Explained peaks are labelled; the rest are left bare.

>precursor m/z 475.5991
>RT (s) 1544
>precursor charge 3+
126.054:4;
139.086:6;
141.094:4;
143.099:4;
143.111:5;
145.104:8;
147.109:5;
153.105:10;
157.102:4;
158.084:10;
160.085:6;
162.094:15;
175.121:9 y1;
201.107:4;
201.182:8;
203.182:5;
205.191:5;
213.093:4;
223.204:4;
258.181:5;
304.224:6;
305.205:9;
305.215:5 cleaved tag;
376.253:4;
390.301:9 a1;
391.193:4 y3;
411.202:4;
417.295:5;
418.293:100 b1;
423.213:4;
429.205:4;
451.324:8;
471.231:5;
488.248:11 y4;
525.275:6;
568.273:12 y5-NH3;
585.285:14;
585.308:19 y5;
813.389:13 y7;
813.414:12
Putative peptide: (+304.21)-LPPPMPPSER (confidence 0.99)
Molecular formula: C57[13C]7H105N16[15N]O17S
Theoretical neutral mass: 1423.7800 Da
Precursor error: -3.2 ppm
Bonds covered: 6 of 9
Taxon: Felis catus

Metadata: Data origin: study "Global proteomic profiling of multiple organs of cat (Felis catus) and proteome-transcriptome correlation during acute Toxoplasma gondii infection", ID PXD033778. The sample was prepared from Felis catus. The sample: time: 7 days post-infection. The digest was prepared with trypsin. Spectra were acquired on TripleTOF 5600.